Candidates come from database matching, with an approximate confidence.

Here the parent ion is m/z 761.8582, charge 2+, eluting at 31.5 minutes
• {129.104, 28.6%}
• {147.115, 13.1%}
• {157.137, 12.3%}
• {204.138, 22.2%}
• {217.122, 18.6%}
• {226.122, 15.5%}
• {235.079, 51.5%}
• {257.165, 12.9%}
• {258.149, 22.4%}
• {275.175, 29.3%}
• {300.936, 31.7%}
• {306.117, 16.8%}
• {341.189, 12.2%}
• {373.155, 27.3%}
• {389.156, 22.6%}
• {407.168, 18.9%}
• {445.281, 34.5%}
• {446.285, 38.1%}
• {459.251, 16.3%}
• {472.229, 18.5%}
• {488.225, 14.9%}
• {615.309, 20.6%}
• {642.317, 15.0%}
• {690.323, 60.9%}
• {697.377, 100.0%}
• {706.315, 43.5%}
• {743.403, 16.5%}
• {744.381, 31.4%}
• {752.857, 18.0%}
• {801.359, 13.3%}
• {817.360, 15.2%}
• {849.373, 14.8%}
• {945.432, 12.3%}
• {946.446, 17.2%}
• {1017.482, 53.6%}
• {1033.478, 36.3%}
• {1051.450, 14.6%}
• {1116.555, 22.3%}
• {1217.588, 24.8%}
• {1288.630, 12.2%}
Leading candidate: M[Oxidation]SATVAQQPEEMGK (secure, 99%)
Monoisotopic mass: 1521.6803 Da
Precursor error: +14.1 ppm
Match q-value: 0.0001
Source protein: D-ribose ABC transporter substrate-binding protein (RAK27_09695, A0AAW9K6B9)
Residues: 254-267
Residues the ladder does not order: M1-S2, P9-M12
Peaks accounted for:
| m/z | ion |
|---|---|
| 129.104 | y1-H2O+ |
| 147.115 | y1+ |
| 204.138 | y2+ |
| 235.079 | b2+ |
| 306.117 | b3+ |
| 389.156 | b4-H2O+ |
| 407.168 | b4+ |
| 488.225 | b5-H2O+ |
| 690.323 | y6+ |
| 752.857 | precursor-H2O++ |
| 801.359 | y7-NH3+ |
| 946.446 | y8+ |
| 1017.482 | y9+ |
| 1116.555 | y10+ |
| 1288.630 | y12+ |

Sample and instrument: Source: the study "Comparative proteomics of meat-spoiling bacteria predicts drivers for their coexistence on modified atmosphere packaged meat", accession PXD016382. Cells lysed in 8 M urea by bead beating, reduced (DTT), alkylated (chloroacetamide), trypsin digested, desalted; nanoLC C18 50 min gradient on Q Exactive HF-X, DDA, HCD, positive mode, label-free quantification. Sample conditions: material: bacterial cells; medium: meat simulation medium; time: exponential growth phase. Enzyme: trypsin. Tandem mass spectra were obtained on Q Exactive HF-X by means of HCD fragmentation.